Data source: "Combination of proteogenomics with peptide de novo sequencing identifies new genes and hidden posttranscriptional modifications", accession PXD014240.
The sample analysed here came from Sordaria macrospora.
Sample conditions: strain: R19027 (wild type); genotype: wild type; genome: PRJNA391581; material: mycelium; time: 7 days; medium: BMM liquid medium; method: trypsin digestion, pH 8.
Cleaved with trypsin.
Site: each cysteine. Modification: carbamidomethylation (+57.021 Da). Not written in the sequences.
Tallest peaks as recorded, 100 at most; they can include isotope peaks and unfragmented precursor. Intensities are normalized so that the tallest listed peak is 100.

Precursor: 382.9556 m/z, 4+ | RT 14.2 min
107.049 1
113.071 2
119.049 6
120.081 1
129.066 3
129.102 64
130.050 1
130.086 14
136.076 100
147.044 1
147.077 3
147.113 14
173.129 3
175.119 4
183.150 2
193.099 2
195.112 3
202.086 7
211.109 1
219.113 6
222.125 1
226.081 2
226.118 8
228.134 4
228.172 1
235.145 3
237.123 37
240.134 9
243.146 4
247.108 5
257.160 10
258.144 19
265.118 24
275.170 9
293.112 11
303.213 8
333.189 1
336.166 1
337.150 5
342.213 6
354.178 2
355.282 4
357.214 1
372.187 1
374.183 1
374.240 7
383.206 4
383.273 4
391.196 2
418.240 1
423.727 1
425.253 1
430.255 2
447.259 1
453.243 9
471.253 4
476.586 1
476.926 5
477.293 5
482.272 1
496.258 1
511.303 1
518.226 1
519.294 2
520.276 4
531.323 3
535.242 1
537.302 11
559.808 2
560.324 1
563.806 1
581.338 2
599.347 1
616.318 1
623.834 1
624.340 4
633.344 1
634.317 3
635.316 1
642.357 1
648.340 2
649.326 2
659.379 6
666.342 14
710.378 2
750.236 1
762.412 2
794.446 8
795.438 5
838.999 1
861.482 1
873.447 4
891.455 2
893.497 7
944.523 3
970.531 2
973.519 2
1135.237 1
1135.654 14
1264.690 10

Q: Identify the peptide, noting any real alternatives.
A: TYENKVKEYVQK (99%)

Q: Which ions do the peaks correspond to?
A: {"129.102": "y1-H2O", "130.086": "y1-NH3", "136.076": "imm Y", "147.113": "y1", "228.134": "int. VQ", "228.172": "int. KV", "237.123": "a2", "243.146": "int. NK", "247.108": "b2-H2O", "257.160": "y2-H2O", "258.144": "y2-NH3", "265.118": "b2", "275.170": "y2", "293.112": "int. YE", "342.213": "int. NKV", "354.178": "int. ENK-H2O", "357.214": "y3-NH3", "372.187": "int. ENK", "374.240": "y3", "391.196": "int. YVQ", "423.727": "b7-NH3²⁺", "447.259": "y7²⁺", "471.253": "int. ENKV", "476.586": "y11³⁺", "511.303": "y8²⁺", "519.294": "y4-H2O", "520.276": "y4-NH3", "537.302": "y4", "559.808": "y9-NH3²⁺", "623.834": "y10-H2O²⁺", "624.340": "y10-NH3²⁺", "648.340": "y5-H2O", "649.326": "y5-NH3", "666.342": "y5", "794.446": "y6", "893.497": "y7", "1135.654": "y9", "1264.690": "y10"}

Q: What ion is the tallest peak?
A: mz=136.076; ion=imm Y; description=the immonium ion of tyrosine

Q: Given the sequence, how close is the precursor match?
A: Expected m/z 382.9556; deviation 0.0 ppm.

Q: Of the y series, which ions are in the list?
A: y1, y2, y3, y4, y5, y6, y7, y8, y9, y10 and y11.

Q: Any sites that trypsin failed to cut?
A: 2, located after K5 and K7.